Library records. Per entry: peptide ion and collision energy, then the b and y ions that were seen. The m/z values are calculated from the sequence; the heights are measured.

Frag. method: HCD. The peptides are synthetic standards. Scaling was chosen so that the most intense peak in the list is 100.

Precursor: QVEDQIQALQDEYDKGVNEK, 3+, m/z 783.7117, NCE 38
147.113 (51) [y_1]
228.134 (34) [b_2]
276.155 (23) [y_2]
357.177 (50) [b_3]
390.198 (86) [y_3]
472.204 (36) [b_4]
489.267 (8) [y_4]
541.262 (5) [y_9++]
546.288 (100) [y_5]
600.262 (18) [b_5]
674.383 (100) [y_6]
713.346 (8) [b_6]
719.346 (14) [y_12++]
754.865 (7) [y_13++]
789.410 (51) [y_7]
952.473 (48) [y_8]
1081.516 (33) [y_9]
1196.543 (61) [y_10]
1324.602 (21) [y_11]
1437.686 (22) [y_12]
1508.723 (8) [y_13]

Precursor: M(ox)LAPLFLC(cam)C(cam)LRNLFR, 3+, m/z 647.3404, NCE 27
175.119 (2) [y_1]
261.127 (24) [b_2]
322.187 (1) [y_2]
332.164 (21) [b_3]
489.769 (1) [y_7++]
542.301 (1) [b_5]
549.314 (1) [y_4]
569.784 (1) [y_8++]
689.369 (1) [b_6]
699.860 (5) [y_10++]
756.402 (3) [y_11++]
804.929 (100) [y_12++]
840.447 (36) [y_13++]
883.451 (1) [b_14++]
896.989 (4) [y_14++]
1505.743 (1) [b_12]

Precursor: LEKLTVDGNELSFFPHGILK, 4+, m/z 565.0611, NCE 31
147.113 (16) [y_1]
187.144 (9) [y_3++]
243.134 (21) [b_2]
260.197 (10) [y_2]
284.184 (9) [y_5++]
332.711 (20) [y_6++]
342.718 (1) [b_6++]
349.199 (2) [y_9+++]
371.229 (7) [b_3]
373.281 (1) [y_3]
386.894 (1) [y_10+++]
400.232 (6) [b_7++]
406.245 (26) [y_7++]
428.742 (2) [b_8++]
430.302 (15) [y_4]
479.779 (16) [y_8++]
484.313 (8) [b_4]
485.764 (6) [b_9++]
523.295 (50) [y_9++]
550.285 (10) [b_10++]
567.361 (17) [y_5]
579.837 (24) [y_10++]
585.361 (16) [b_5]
644.358 (7) [y_11++]
664.414 (100) [y_6]
666.683 (3) [b_18+++]
672.370 (4) [y_18+++]
684.429 (8) [b_6]
701.380 (4) [y_12++]
704.377 (2) [b_19+++]
715.384 (2) [y_19+++]
729.891 (4) [y_13++]
787.404 (7) [y_14++]
797.412 (2) [b_14++]
799.456 (8) [b_7]
811.482 (30) [y_7]
856.477 (5) [b_8]
958.551 (12) [y_8]
970.520 (7) [b_9]
1045.583 (22) [y_9]
1099.563 (7) [b_10]
1158.667 (4) [y_10]

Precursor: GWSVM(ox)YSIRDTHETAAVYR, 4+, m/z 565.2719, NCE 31
175.119 (26) [y_1]
244.108 (65) [b_2]
331.140 (6) [b_3]
437.251 (7) [y_3]
473.741 (15) [y_8++]
506.927 (5) [y_13+++]
508.288 (18) [y_4]
524.265 (41) [y_9++]
561.281 (13) [y_14+++]
579.325 (20) [y_5]
610.293 (39) [y_15+++]
643.316 (30) [y_16+++]
659.829 (5) [y_11++]
672.327 (100) [y_17+++]
680.373 (43) [y_6]
716.371 (14) [y_12++]
759.887 (29) [y_13++]
809.415 (37) [y_7]
841.418 (51) [y_14++]
914.936 (34) [y_15++]

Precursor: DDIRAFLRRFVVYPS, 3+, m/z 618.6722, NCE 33
106.050 (2) [y_1]
203.103 (100) [y_2]
231.061 (2) [b_2]
366.166 (12) [y_3]
500.246 (1) [b_4]
572.323 (4) [b_9++]
677.885 (7) [y_11++]
695.391 (4) [b_11++]
744.925 (10) [b_12++]
826.457 (18) [b_13++]
867.472 (2) [y_7]

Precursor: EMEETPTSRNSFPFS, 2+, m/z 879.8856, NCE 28
253.118 (15) [y_2]
261.090 (14) [b_2]
350.171 (92) [y_3]
390.133 (12) [b_3]
497.239 (7) [y_4]
519.176 (6) [b_4]
570.278 (3) [y_10++]
620.223 (5) [b_5]
620.801 (1) [y_11++]
631.770 (2) [b_11++]
705.304 (2) [b_12++]
753.830 (3) [b_13++]
854.416 (4) [y_7]
941.448 (7) [y_8]
1042.495 (4) [y_9]
1061.457 (3) [b_9]
1139.548 (100) [y_10]
1175.500 (2) [b_10]
1240.596 (21) [y_11]
1262.532 (10) [b_11]
1369.638 (11) [y_12]
1409.600 (59) [b_12]
1498.681 (6) [y_13]

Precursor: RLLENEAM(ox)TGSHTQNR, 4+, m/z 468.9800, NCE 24
270.192 (7) [b_2]
328.167 (4) [y_5++]
349.826 (6) [y_9+++]
373.505 (12) [y_10+++]
378.206 (15) [b_6++]
383.277 (22) [b_3]
400.194 (17) [y_7++]
413.725 (6) [b_7++]
417.220 (4) [y_3]
450.718 (59) [y_8++]
487.242 (3) [b_8++]
512.319 (27) [b_4]
518.268 (4) [y_4]
524.235 (100) [y_9++]
559.754 (55) [y_10++]
566.277 (8) [b_10++]
609.793 (5) [b_11++]
624.275 (7) [y_11++]
626.362 (36) [b_5]
655.327 (3) [y_5]
681.297 (5) [y_12++]
755.405 (31) [b_6]
826.442 (4) [b_7]

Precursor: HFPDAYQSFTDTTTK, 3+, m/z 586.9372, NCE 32
147.113 (4) [y_1]
175.108 (1) [y_3++]
248.160 (9) [y_2]
284.629 (1) [b_5++]
285.135 (58) [b_2]
349.208 (10) [y_3]
366.161 (3) [b_6++]
407.203 (2) [y_7++]
430.190 (2) [b_7++]
450.256 (18) [y_4]
473.706 (2) [b_8++]
497.214 (12) [b_4]
565.283 (17) [y_5]
568.251 (100) [b_5]
666.330 (44) [y_6]
731.315 (40) [b_6]
813.399 (26) [y_7]
859.373 (6) [b_7]
900.431 (57) [y_8]
946.405 (4) [b_8]
1028.490 (6) [y_9]
1093.474 (1) [b_9]

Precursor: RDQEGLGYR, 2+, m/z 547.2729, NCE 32
175.119 (100) [y_1]
265.122 (1) [b_4++]
272.135 (55) [b_2]
293.633 (3) [b_5++]
338.182 (5) [y_2]
350.175 (3) [b_6++]
378.685 (4) [b_7++]
395.204 (8) [y_3]
400.194 (6) [b_3]
508.288 (4) [y_4]
529.237 (34) [b_4]
565.309 (52) [y_5]
586.258 (19) [b_5]
694.352 (9) [y_6]
699.342 (27) [b_6]
756.363 (43) [b_7]
822.410 (36) [y_7]
919.427 (30) [b_8]
937.437 (33) [y_8]

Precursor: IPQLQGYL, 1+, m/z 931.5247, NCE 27
132.102 (1) [y_1]
211.144 (13) [b_2]
295.165 (5) [y_2]
339.203 (100) [b_3]
352.187 (5) [y_3]
452.287 (62) [b_4]
480.245 (19) [y_4]
580.345 (89) [b_5]
593.329 (20) [y_5]
637.367 (36) [b_6]
721.388 (8) [y_6]
800.430 (56) [b_7]
818.441 (88) [y_7]

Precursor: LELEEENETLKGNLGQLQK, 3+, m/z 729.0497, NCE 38
147.113 (14) [y_1]
243.134 (100) [b_2]
275.171 (12) [y_2]
356.218 (4) [b_3]
388.255 (11) [y_3]
493.293 (3) [y_9++]
516.314 (2) [y_4]
573.336 (12) [y_5]
600.359 (3) [y_11++]
686.420 (5) [y_6]
721.902 (2) [y_13++]
786.423 (3) [y_14++]
800.462 (4) [y_7]
850.944 (4) [y_15++]
857.484 (23) [y_8]
915.466 (2) [y_16++]
985.579 (12) [y_9]
1098.663 (6) [y_10]
1199.711 (5) [y_11]
1328.753 (2) [y_12]

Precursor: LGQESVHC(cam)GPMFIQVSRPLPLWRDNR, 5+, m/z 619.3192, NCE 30
171.113 (13) [b_2]
175.119 (6) [y_1]
289.162 (39) [y_2]
299.171 (4) [b_3]
428.214 (1) [b_4]
535.299 (1) [y_8++]
546.306 (4) [y_13+++]
583.825 (4) [y_9++]
584.001 (1) [y_14+++]
614.314 (4) [b_6]
633.023 (9) [y_15+++]
676.703 (1) [y_16+++]
705.392 (3) [y_11++]
709.054 (11) [y_17+++]
728.062 (28) [y_18+++]
746.369 (100) [y_5]
781.405 (37) [y_19+++]
783.073 (1) [b_21+++]
818.955 (3) [y_13++]
827.091 (20) [y_20+++]
875.497 (2) [y_14++]
889.125 (3) [y_22+++]
949.031 (3) [y_15++]
1091.589 (3) [y_18++]
1171.604 (2) [y_19++]